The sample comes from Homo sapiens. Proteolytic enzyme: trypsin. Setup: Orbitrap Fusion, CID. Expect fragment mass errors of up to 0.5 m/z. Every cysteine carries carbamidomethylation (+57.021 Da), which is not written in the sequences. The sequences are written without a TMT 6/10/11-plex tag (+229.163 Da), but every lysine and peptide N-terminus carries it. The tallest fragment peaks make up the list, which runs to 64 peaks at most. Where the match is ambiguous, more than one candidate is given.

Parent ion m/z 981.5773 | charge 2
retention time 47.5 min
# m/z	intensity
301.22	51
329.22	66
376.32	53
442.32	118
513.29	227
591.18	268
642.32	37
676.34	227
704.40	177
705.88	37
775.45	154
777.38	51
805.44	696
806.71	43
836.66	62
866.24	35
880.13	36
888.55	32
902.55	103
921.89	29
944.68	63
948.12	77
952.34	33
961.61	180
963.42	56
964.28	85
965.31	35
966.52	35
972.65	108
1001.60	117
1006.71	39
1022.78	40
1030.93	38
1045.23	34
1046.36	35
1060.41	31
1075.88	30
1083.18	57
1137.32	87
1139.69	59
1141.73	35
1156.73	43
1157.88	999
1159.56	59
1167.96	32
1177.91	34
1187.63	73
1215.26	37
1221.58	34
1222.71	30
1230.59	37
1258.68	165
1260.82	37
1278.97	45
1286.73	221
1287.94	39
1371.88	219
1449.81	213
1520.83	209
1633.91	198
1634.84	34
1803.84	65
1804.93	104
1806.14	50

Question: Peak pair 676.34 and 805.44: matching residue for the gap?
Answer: Gap 129.10: glutamate (E), residue mass 129.04.

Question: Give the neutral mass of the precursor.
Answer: Taking the proton mass 1.00728 off the m/z and then multiplying by 2 gives 1961.140 Da.

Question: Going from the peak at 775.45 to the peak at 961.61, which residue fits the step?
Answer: The spacing comes out at 186.16. That corresponds to tryptophan (W), residue mass 186.08.

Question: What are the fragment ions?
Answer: 301.22 -> a1; 329.22 -> b1; 376.32 -> y1; 442.32 -> b2; 513.29 -> b3; 591.18 -> y4; 676.34 -> b4; 704.40 -> y5; 775.45 -> y6; 777.38 -> a5; 805.44 -> b5; 902.55 -> b6; 961.61 -> y7; 972.65 -> precursor-H2O++; 1001.60 -> b7; 1139.69 -> y9-H2O; 1157.88 -> y9; 1187.63 -> b8; 1258.68 -> b9; 1286.73 -> y10; 1371.88 -> b10; 1449.81 -> y11; 1520.83 -> y12; 1633.91 -> y13; 1634.84 -> y13 isotope

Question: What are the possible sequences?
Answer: VLAYEPVWAIGTGK (prob. 99%)

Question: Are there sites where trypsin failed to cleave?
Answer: The peptide contains none.